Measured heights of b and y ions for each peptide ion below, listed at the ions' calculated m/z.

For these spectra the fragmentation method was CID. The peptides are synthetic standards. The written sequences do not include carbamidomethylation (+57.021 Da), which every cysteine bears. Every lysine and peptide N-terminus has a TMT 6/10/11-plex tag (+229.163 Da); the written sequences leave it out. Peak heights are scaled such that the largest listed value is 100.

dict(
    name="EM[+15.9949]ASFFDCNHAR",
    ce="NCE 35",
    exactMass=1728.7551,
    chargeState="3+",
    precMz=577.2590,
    data=[(175.12, 17, "y_1+"), (246.16, 25, "y_2+"), (329.15, 42, "y_5++"), (383.21, 33, "y_3+"), (386.66, 25, "y_6++"), (460.20, 67, "y_7++"), (497.26, 33, "y_4+"), (506.25, 42, "b_2+"), (533.73, 33, "y_8++"), (657.29, 67, "y_5+"), (664.32, 50, "b_4+"), (686.28, 8, "y_11++"), (742.81, 33, "b_10++"), (772.32, 100, "y_6+"), (778.33, 67, "b_11++"), (811.39, 83, "b_5+"), (919.38, 50, "y_7+"), (958.45, 8, "b_6+"), (1066.45, 8, "y_8+"), (1073.48, 17, "b_7+")]
)

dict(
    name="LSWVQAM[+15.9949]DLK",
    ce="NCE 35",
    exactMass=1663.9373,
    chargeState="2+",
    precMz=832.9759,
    data=[(343.25, 12, "b_1+"), (376.28, 25, "y_1+"), (430.29, 12, "b_2+"), (489.36, 100, "y_2+"), (616.37, 25, "b_3+"), (715.43, 38, "b_4+"), (843.49, 25, "b_5+"), (914.53, 25, "b_6+"), (950.52, 12, "y_6+"), (1049.59, 12, "y_7+"), (1176.59, 62, "b_8+"), (1322.70, 12, "y_9+")]
)

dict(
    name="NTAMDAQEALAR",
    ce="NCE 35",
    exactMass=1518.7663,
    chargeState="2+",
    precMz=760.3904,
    data=[(246.16, 4, "y_2+"), (344.21, 50, "b_1+"), (359.24, 18, "y_3+"), (379.71, 2, "y_7++"), (430.28, 100, "y_4+"), (445.26, 48, "b_2+"), (516.30, 89, "b_3+"), (559.32, 12, "y_5+"), (647.34, 73, "b_4+"), (687.38, 15, "y_6+"), (762.37, 26, "b_5+"), (833.40, 40, "b_6+"), (873.44, 45, "y_8+"), (961.46, 30, "b_7+"), (1004.48, 73, "y_9+"), (1075.52, 54, "y_10+"), (1090.50, 64, "b_8+"), (1161.54, 47, "b_9+"), (1176.57, 52, "y_11+"), (1274.62, 26, "b_10+"), (1345.66, 33, "b_11+")]
)

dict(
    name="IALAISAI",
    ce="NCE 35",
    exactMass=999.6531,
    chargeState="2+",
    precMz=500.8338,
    data=[(203.14, 10, "y_2+"), (290.17, 40, "y_3+"), (403.26, 20, "y_4+"), (474.29, 10, "y_5+"), (598.41, 20, "b_4+"), (711.50, 100, "b_5+"), (798.53, 40, "b_6+"), (869.57, 30, "b_7+")]
)

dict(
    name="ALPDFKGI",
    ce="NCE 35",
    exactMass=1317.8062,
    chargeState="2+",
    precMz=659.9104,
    data=[(301.21, 44, "b_1+"), (414.29, 62, "b_2+"), (453.27, 3, "y_6++"), (509.81, 4, "y_7++"), (546.38, 6, "y_3+"), (565.85, 26, "b_6++"), (594.36, 15, "b_7++"), (626.37, 75, "b_4+"), (693.45, 82, "y_4+"), (773.44, 3, "b_5+"), (808.48, 4, "y_5+"), (905.53, 100, "y_6+"), (1018.61, 17, "y_7+")]
)

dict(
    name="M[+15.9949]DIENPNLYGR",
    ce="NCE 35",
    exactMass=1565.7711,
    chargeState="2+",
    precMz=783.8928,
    data=[(232.14, 2, "y_2+"), (377.21, 8, "b_1+"), (395.20, 9, "y_3+"), (492.23, 30, "b_2+"), (508.29, 6, "y_4+"), (538.28, 1, "y_9++"), (595.79, 1, "y_10++"), (605.32, 13, "b_3+"), (622.33, 2, "y_5+"), (719.38, 40, "y_6+"), (734.36, 31, "b_4+"), (833.43, 69, "y_7+"), (848.40, 31, "b_5+"), (945.45, 4, "b_6+"), (962.47, 26, "y_8+"), (1059.50, 9, "b_7+"), (1075.55, 100, "y_9+"), (1172.58, 13, "b_8+"), (1190.58, 29, "y_10+"), (1335.65, 3, "b_9+"), (1392.67, 4, "b_10+")]
)

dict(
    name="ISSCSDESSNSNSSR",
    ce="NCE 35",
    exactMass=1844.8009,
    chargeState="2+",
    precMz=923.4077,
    data=[(343.25, 13, "b_1+"), (349.18, 1, "y_3+"), (376.17, 2, "y_7++"), (430.29, 2, "b_2+"), (517.32, 4, "b_3+"), (541.72, 1, "y_10++"), (550.26, 3, "y_5+"), (585.24, 8, "y_11++"), (664.30, 5, "y_6+"), (677.35, 8, "b_4+"), (708.77, 5, "y_13++"), (751.33, 11, "y_7+"), (752.28, 2, "y_14++"), (764.38, 7, "b_5+"), (838.36, 27, "y_8+"), (879.41, 100, "b_6+"), (967.41, 40, "y_9+"), (1008.45, 16, "b_7+"), (1082.43, 8, "y_10+"), (1095.48, 8, "b_8+"), (1169.47, 8, "y_11+"), (1182.51, 7, "b_9+"), (1296.56, 7, "b_10+"), (1329.50, 5, "y_12+"), (1383.59, 2, "b_11+"), (1416.53, 9, "y_13+"), (1497.63, 3, "b_12+"), (1503.56, 27, "y_14+"), (1584.66, 2, "b_13+"), (1671.70, 5, "b_14+")]
)

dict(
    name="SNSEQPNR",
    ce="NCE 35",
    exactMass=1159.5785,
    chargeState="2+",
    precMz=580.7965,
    data=[(175.12, 3, "y_1+"), (289.16, 2, "y_2+"), (317.20, 7, "b_1+"), (386.21, 17, "y_3+"), (431.25, 9, "b_2+"), (514.27, 90, "y_4+"), (518.28, 11, "b_3+"), (643.32, 7, "y_5+"), (647.32, 97, "b_4+"), (730.35, 12, "y_6+"), (775.38, 100, "b_5+"), (844.39, 14, "y_7+"), (986.47, 37, "b_7+")]
)

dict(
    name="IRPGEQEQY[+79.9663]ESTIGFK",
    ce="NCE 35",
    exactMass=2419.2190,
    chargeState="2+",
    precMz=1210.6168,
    data=[(343.25, 2, "b_1+"), (376.28, 31, "y_1+"), (499.36, 41, "b_2+"), (523.34, 20, "y_2+"), (580.37, 100, "y_3+"), (584.32, 2, "b_8++"), (596.41, 2, "b_3+"), (627.30, 1, "y_8++"), (653.43, 11, "b_4+"), (691.33, 3, "y_9++"), (693.45, 31, "y_4+"), (705.83, 1, "b_9++"), (770.36, 9, "b_10++"), (782.47, 62, "b_5+"), (794.50, 20, "y_5+"), (813.87, 4, "b_11++"), (819.88, 6, "y_11++"), (864.40, 9, "b_12++"), (881.53, 71, "y_6+"), (884.41, 4, "y_12++"), (910.53, 27, "b_6+"), (912.92, 7, "y_13++"), (920.94, 6, "b_13++"), (949.45, 14, "b_14++"), (961.44, 12, "y_14++"), (1010.57, 15, "y_7+"), (1022.98, 13, "b_15++"), (1039.57, 93, "b_7+"), (1167.63, 50, "b_8+"), (1253.60, 5, "y_8+"), (1381.66, 6, "y_9+"), (1410.66, 7, "b_9+"), (1510.70, 4, "y_10+"), (1539.70, 21, "b_10+"), (1626.74, 3, "b_11+"), (1638.76, 1, "y_11+"), (1727.78, 9, "b_12+"), (1767.80, 2, "y_12+"), (1824.83, 22, "y_13+"), (1840.87, 39, "b_13+"), (1897.89, 10, "b_14+"), (1921.88, 20, "y_14+")]
)